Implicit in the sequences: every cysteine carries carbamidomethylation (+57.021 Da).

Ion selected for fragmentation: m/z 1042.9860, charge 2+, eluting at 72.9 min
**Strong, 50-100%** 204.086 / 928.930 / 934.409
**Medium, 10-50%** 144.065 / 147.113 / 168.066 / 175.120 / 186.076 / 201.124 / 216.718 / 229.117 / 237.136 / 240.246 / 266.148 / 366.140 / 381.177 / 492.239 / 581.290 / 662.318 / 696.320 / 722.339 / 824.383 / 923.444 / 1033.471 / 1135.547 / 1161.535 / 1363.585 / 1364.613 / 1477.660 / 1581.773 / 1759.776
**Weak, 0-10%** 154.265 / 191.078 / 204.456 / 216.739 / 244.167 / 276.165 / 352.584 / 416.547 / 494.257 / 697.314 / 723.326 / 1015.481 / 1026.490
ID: DIPPADLSDQVPDTESETR (prob. 0.99)
Share of listed intensity explained: 50%
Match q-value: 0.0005
Organism: Homo sapiens
Measured neutral mass: 2083.957 Da
Cleavage: one end was not made by the enzyme
Annotation: 175.120: y1, 201.124: a2, 229.117: b2, 266.148: int(PPA), 276.165: y2, 381.177: int(PPAD), 492.239: y4, 494.257: b5, 581.290: int(PPADLS), 722.339: y6, 928.930: y17++, 934.409: y8, 1015.481: y9-H2O, 1033.471: y9, 1161.535: y10, 1363.585: y12, 1759.776: y16

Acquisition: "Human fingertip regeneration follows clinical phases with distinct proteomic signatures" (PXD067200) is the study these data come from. The sample was sourced from Homo sapiens. Experimental condition: material: wound fluid; clinical group: fingertip amputation wound; treatment: silicone finger cap. Protease for the digest: trypsin. Instrument = Q Exactive HF.